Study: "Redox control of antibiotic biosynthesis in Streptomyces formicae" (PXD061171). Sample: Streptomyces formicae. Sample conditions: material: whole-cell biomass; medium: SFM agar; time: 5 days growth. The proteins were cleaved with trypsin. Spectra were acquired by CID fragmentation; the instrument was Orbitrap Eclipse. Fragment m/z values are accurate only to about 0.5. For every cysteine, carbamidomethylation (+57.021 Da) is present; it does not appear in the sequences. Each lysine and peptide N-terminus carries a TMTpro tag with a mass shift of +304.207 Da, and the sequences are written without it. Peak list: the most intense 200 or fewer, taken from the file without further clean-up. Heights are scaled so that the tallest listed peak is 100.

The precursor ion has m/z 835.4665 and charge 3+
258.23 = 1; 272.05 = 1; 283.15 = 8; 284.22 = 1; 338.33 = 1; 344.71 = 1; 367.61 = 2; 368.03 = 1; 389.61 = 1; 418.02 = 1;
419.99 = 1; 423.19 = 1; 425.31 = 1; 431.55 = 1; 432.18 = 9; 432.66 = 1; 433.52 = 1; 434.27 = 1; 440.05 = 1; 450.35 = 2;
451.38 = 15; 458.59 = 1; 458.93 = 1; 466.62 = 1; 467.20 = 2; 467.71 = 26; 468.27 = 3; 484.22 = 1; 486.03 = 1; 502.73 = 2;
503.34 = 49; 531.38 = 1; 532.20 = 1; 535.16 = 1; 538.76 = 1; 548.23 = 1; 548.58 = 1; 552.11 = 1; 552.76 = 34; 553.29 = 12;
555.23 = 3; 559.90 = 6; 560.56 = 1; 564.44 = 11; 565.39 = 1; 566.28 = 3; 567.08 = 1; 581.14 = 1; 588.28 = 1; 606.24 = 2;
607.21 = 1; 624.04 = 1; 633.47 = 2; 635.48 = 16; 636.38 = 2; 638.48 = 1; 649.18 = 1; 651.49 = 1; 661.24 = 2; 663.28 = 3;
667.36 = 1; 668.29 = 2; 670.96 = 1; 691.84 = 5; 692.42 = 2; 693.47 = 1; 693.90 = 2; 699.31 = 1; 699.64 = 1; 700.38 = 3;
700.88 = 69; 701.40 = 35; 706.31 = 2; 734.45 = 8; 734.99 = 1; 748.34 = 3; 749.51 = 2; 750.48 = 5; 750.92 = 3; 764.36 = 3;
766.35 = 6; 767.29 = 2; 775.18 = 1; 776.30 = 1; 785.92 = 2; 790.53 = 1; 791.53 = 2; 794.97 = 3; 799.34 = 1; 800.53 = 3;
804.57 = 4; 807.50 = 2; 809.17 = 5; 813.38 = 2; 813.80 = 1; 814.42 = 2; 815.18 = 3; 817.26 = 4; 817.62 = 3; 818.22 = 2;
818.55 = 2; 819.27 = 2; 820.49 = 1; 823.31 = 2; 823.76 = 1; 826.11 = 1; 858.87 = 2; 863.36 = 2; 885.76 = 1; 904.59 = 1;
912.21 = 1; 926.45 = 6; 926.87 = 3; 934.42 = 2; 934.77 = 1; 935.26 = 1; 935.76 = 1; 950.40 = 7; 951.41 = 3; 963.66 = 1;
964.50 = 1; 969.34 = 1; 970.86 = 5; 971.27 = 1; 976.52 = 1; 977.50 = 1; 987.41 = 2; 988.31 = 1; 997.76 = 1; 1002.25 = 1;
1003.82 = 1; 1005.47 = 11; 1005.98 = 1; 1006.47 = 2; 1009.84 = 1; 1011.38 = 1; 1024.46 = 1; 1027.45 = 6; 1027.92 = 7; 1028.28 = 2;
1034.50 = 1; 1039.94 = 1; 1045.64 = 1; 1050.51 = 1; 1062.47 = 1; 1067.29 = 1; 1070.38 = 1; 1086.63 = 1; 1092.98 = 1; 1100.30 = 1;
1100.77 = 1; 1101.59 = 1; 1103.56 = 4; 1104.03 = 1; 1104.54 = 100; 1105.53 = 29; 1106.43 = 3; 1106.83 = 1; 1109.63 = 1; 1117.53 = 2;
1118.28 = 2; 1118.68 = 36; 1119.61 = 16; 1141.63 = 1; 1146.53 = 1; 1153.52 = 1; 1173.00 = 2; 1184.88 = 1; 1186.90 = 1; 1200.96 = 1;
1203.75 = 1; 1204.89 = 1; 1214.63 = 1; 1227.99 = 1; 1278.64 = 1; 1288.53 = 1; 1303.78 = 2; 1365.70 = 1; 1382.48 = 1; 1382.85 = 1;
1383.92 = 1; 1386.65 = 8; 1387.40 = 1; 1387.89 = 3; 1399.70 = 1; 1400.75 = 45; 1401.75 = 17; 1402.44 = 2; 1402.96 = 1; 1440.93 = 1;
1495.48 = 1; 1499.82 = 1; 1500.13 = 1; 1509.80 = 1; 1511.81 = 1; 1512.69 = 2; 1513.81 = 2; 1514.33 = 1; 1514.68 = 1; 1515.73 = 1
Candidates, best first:
1. ETAGAEAAVPGQPGETVAIK, confident, 99%
Precursor error: -0.1 ppm
Neutral mass: 2503.378 Da
Residues the ladder does not order: E1-A3, A5-E6, P10-Q12, P13-T16
Assignments: b6²⁺ 432.18 | y1 451.38 | b7²⁺ 467.71 | b8²⁺ 503.34 | b9²⁺ 552.76 | y8²⁺ 559.90 | y2 564.44 | y2+i 565.39 | b3 606.24 | b3+i 607.21 | y3 635.48 | y3+i 636.38 | b4 663.28 | y11-H2O²⁺ 691.84 | b12²⁺ 693.90 | y11²⁺ 700.88 | y4 734.45 | y12²⁺ 750.48 | y13²⁺ 785.92 | y5-H2O 817.62 | b17-H2O²⁺ 926.45 | b7 934.42 | b8 1005.47 | b9 1104.54 | b9+i 1105.53 | y8 1118.68 | y8+i 1119.61 | b12 1386.65 | y11 1400.75 | y11+i 1401.75